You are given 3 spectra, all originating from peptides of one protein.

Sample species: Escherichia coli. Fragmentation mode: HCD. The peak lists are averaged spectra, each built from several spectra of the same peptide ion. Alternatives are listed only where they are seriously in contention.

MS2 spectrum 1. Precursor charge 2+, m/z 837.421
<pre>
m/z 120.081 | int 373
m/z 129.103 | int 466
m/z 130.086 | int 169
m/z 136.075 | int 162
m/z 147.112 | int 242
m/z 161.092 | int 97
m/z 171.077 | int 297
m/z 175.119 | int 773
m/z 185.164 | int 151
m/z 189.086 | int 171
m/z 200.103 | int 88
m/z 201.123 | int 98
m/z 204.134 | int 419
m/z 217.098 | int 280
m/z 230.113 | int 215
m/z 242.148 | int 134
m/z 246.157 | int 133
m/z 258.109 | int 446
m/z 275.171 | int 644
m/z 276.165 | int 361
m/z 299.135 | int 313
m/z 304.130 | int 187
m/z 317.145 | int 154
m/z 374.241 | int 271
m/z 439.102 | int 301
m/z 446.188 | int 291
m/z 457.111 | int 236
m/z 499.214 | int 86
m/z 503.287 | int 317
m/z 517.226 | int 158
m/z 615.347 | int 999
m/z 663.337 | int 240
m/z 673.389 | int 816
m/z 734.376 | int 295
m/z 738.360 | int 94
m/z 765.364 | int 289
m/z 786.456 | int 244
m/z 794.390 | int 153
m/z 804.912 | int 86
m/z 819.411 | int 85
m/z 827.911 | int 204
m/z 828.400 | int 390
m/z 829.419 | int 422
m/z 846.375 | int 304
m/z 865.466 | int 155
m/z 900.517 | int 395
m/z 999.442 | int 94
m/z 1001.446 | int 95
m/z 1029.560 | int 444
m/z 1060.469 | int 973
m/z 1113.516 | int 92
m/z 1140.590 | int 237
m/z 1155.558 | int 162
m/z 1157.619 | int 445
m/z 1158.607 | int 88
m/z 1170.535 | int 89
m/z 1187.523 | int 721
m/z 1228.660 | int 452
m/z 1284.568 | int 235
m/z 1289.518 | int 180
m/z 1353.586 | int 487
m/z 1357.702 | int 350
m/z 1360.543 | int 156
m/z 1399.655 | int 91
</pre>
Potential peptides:
#1 STQEAQENIGLEVAGK (near certain)
Annotated peaks: 673.389: y7, 275.171: y3, 129.103: y1-H2O, 1228.660: y12, 258.109: int QE, 1157.619: y11, 1029.560: y10, 204.134: y2, 900.517: y9, 1357.702: y13, 503.287: y5, 299.135: b3-H2O, 171.077: b2-H2O, 734.376: y14-H2O++, 446.188: b4, 374.241: y4, 147.112: y1, 1140.590: y11-NH3, 230.113: int TQ, 189.086: b2, 130.086: y1-NH3, 517.226: b5, 317.145: b3, 161.092: a2, 1001.446: b9, 1399.655: b13, 200.103: int AQ, 1158.607: y11 13C, 499.214: b5-H2O

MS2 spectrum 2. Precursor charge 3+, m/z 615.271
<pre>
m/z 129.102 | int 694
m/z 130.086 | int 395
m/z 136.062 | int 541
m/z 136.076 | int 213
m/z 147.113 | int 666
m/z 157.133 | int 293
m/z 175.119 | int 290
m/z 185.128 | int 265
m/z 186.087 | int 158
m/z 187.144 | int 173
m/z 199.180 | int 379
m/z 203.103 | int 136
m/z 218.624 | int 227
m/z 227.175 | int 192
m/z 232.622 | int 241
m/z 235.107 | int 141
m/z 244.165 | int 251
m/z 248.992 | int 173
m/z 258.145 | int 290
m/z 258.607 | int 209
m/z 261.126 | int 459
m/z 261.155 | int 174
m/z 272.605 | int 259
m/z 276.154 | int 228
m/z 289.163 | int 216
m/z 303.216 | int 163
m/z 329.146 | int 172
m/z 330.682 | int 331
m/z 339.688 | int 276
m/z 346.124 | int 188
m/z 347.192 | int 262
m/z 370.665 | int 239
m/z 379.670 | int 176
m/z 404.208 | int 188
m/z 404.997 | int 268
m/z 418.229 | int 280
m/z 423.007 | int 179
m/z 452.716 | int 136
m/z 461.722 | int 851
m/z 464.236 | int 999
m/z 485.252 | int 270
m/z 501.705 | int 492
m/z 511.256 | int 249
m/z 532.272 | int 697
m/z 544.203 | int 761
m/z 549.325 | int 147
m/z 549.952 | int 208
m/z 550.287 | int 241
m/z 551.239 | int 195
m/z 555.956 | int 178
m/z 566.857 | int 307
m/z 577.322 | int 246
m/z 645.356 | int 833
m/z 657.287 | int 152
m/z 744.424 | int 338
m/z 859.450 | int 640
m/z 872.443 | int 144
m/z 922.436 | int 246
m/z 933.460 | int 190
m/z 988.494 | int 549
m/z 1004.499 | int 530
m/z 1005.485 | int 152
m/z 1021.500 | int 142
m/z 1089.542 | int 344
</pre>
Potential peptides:
#1 S[Phospho]RT[Phospho]HLTEDVINAAEK (very likely)
#2 S[Phospho]RTHLT[Phospho]EDVINAAEK (long shot)
Too few site-determining ions to place the modification firmly.
Annotated peaks under the best match: 645.356: y6, 544.203: b4-H3PO4, 532.272: y5, 129.102: y1-H2O, 147.113: y1, 859.450: y8, 988.494: y9, 501.705: b8-H3PO4++, 130.086: y1-NH3, 1089.542: y10, 744.424: y7, 258.145: y2-H2O, 418.229: y4, 347.192: y3, 272.605: b4-H3PO4++, 276.154: y2, 551.239: b9-H3PO4++, 346.124: int TED, 379.670: b6-H3PO4++, 329.146: b5-H3PO4++, 657.287: b5-H3PO4

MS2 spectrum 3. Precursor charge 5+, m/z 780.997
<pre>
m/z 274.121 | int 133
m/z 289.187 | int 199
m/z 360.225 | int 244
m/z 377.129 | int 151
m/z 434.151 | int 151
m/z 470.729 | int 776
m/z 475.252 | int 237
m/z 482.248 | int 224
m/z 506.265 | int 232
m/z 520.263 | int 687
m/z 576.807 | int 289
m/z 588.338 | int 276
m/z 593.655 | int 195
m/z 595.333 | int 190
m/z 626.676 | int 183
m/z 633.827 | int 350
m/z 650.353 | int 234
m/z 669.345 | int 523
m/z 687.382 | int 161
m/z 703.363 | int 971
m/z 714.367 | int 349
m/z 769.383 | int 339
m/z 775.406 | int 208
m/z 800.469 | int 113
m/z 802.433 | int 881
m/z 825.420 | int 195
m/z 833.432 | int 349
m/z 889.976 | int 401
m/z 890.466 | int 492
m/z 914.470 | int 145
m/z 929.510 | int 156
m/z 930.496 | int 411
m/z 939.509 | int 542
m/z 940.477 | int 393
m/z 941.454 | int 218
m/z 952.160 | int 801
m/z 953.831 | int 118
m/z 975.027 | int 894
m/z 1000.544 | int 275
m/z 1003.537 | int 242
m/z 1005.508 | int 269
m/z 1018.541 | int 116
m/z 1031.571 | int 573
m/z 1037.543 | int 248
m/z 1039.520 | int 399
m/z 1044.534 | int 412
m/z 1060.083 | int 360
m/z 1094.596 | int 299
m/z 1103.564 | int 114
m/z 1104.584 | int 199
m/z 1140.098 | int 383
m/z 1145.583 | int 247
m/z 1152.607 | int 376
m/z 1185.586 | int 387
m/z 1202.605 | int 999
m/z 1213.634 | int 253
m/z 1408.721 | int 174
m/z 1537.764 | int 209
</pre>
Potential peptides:
#1 SRTHLTEDVINAAEKLVAIGC[Carbamidomethyl]FC[Carbamidomethyl]IGTNQVDLDAAAK (near certain)
Annotated peaks: 1202.605: y12, 703.363: y7, 975.027: b18++, 802.433: y8, 470.729: b8++, 520.263: b9++, 1031.571: b19++, 939.509: b17++, 669.345: b12++, 890.466: b16++ 13C, 1044.534: y10, 930.496: y9, 889.976: b16++, 1039.520: b9, 1185.586: y12-NH3, 1140.098: b21++, 1152.607: b10, 1060.083: b20++, 633.827: b11++, 833.432: b15++, 769.383: b14++, 576.807: b10++, 588.338: y6, 1213.634: b22++, 1145.583: y11, 360.225: y4, 475.252: y5, 650.353: b18+++, 482.248: b4, 1537.764: b14, 289.187: y3, 593.655: b16+++, 825.420: b7, 595.333: b5, 626.676: b17+++, 1408.721: b13, 274.121: int C[Carbamidomethyl]I

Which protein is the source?
D-3-phosphoglycerate dehydrogenase (serA, P0A9T0).

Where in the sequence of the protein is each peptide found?
SRTHLTEDVINAAEK (61-75), SRTHLTEDVINAAEKLVAIGCFCIGTNQVDLDAAAK (61-96), STQEAQENIGLEVAGK (296-311).

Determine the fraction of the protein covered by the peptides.
13% coverage, from 52 of 410 residues.